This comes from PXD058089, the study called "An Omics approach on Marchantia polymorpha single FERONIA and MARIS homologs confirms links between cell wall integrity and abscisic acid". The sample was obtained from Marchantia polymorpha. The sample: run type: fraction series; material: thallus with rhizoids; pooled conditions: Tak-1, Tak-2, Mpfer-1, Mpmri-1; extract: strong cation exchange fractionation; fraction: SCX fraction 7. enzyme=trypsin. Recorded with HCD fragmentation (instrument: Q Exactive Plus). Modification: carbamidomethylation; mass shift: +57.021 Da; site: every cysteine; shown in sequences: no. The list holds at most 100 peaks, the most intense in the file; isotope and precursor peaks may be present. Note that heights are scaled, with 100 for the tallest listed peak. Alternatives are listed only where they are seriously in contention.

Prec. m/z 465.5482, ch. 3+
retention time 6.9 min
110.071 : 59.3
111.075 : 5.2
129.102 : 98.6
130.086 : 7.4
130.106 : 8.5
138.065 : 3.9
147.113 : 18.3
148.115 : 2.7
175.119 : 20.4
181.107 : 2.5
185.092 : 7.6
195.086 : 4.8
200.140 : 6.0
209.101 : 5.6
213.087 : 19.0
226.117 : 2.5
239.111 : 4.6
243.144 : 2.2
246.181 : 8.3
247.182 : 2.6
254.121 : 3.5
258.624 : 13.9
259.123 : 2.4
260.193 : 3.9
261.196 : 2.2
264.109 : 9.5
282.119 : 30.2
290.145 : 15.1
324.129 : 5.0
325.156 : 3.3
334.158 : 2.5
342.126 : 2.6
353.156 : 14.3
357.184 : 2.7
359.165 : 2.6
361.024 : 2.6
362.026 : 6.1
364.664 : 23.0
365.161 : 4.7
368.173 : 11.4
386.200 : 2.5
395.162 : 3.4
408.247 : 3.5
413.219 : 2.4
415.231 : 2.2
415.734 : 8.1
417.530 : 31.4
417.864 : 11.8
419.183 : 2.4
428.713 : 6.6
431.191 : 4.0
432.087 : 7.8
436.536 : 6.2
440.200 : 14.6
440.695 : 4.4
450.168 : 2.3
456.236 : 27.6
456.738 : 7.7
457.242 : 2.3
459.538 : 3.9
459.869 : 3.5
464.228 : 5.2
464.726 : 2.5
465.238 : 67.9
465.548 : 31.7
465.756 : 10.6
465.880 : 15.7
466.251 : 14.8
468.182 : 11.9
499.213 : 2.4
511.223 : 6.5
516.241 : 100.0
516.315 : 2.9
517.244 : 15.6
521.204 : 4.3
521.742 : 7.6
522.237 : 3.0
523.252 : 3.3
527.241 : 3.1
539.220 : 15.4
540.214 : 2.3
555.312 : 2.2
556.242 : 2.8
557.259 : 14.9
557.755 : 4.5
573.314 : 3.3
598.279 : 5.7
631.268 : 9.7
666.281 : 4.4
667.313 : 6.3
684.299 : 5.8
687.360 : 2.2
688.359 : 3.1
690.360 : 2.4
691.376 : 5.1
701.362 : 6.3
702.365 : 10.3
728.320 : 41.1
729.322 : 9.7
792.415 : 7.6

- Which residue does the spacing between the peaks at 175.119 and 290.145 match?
  The match is aspartate (D): gap 115.026, residue mass 115.027.

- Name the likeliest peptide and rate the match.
  1) SGHAN(+0.98)AKPDPEDR, secure

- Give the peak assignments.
  immonium H at 110.071, immonium H M+1 at 111.075, y1 at 175.119, int. HA-CO at 181.107, int. PD-CO at 185.092, int. GH at 195.086, int. AK at 200.140, int. HA at 209.101, int. PD at 213.087, a3 at 254.121, y4(2+) at 258.624, y4(2+) M+1 at 259.123, b3-H2O at 264.109, b3 at 282.119, y2 at 290.145, int. HAN(+0.98) at 324.129, b7-H2O(2+) at 325.156, b7(2+) at 334.158, int. DPE at 342.126, b4 at 353.156, y6(2+) at 364.664, int. AN(+0.98)AK at 386.200, y11(3+) at 417.530, y11(3+) M+1 at 417.864, y3 at 419.183, y7(2+) at 428.713, b9-H2O(2+) at 431.191, y12(3+) at 436.536, b9(2+) at 440.200, b5-H2O at 450.168, prec(3+) at 465.548, prec(3+) M+1 at 465.880, b5 at 468.182, y4-NH3 at 499.213, a6 at 511.223, y4 at 516.241, y4 M+1 at 517.244, y9(2+) at 521.742, b6 at 539.220, y10(2+) at 557.259, y5 at 631.268, b7 at 667.313, y6 at 728.320, y6 M+1 at 729.322